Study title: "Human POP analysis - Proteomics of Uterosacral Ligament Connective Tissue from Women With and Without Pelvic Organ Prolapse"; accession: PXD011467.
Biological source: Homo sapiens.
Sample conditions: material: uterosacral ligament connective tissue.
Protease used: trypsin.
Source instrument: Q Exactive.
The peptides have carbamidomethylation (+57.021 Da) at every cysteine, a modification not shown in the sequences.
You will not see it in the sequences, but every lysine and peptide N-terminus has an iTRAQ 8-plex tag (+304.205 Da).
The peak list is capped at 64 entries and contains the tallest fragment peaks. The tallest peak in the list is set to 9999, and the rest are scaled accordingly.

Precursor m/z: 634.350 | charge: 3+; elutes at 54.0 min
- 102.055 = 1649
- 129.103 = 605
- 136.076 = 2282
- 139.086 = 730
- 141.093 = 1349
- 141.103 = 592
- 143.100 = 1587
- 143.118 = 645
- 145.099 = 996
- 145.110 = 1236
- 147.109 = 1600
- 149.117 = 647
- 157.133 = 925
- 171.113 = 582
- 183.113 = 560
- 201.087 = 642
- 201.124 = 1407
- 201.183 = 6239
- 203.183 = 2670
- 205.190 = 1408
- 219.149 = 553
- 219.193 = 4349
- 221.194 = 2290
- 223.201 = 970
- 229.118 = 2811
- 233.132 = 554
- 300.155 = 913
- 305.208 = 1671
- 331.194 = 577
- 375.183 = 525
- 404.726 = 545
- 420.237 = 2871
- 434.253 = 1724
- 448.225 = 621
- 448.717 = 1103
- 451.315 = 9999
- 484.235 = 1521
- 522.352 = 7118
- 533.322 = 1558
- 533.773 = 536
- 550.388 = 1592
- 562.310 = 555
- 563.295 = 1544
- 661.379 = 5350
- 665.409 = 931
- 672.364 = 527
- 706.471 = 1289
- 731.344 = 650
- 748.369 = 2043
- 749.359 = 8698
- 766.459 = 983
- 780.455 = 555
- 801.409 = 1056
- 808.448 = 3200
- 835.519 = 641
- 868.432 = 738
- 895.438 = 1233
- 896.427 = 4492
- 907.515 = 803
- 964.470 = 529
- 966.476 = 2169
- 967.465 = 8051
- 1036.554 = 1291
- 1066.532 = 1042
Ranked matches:
* EQ[Deamidated]ADFAVEALAK [secure]
Mods: deamidation on Q2
Elemental formula: C71[13C]14H137N19[15N]2O27
Backbone bonds with an ion: 9 of 11
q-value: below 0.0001
Residues whose order the peaks leave open: A3-D4, A9-L10
Annotation: {"451.32": "y1 +K", "522.35": "y2 +A", "706.47": "y4 +AL", "835.52": "y5 +E", "434.25": "b1 +E", "563.30": "b2 +Q[Deamidated]", "749.36": "b4 +AD", "896.43": "b5 +F", "967.47": "b6 +A", "1066.53": "b7 +V", "731.34": "b4-H2O", "868.43": "a5", "143.12": "int AV-CO", "171.11": "int AV", "201.09": "int Q[Deamidated]A", "201.12": "int VE-CO", "229.12": "int VE", "300.16": "int AVE", "102.06": "imm(E)"}